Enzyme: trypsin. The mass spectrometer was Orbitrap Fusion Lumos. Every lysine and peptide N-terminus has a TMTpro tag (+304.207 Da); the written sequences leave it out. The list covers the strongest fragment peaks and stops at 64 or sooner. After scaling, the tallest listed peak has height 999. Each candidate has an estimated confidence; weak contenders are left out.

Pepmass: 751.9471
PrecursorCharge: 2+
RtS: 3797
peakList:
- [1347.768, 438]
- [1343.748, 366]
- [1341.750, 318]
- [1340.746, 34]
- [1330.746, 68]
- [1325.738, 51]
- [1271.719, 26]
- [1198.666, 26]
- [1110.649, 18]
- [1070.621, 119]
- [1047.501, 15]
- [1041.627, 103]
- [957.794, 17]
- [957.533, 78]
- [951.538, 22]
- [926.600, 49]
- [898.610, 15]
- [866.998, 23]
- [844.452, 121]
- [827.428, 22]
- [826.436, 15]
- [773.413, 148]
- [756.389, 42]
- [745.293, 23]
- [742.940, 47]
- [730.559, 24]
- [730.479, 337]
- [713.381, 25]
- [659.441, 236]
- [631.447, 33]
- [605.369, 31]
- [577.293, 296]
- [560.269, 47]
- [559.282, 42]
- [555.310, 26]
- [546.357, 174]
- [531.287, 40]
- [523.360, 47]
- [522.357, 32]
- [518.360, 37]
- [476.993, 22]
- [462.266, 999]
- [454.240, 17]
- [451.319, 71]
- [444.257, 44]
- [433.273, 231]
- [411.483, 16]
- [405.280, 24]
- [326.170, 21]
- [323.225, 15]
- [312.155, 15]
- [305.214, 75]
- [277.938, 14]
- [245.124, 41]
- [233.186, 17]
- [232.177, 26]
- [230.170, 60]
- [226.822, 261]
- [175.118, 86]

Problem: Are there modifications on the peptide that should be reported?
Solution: Yes. Present: deamidation on N7.

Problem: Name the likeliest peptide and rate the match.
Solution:
1. QLLAPVN[Deamidated]SISR (very strong)

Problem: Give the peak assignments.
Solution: 175.118 = y1+, 462.266 = y4+, 577.293 = y5+, 773.413 = y7+, 844.452 = y8+, 957.533 = y9+, 1070.621 = y10+, 433.273 = b1+, 546.357 = b2+, 659.441 = b3+, 730.479 = b4+, 926.600 = b6+, 1041.627 = b7+, 245.124 = y2-NH3+, 444.257 = y4-H2O+, 559.282 = y5-H2O+, 560.269 = y5-NH3+, 756.389 = y7-NH3+, 826.436 = y8-H2O+, 827.428 = y8-NH3+, 1110.649 = b8-H2O+, 405.280 = a1+, 518.360 = a2+, 631.447 = a3+, 898.610 = a6+, 742.940 = precursor-H2O++, 312.155 = int(PVN[Deamidated]), 305.214 = cleaved tag

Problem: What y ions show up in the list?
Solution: y1, y4, y5, y7, y8, y9 and y10.

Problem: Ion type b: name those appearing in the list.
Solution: b1, b2, b3, b4, b6 and b7.

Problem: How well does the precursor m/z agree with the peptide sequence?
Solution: We calculate m/z 751.9467, so the error is +0.5 ppm.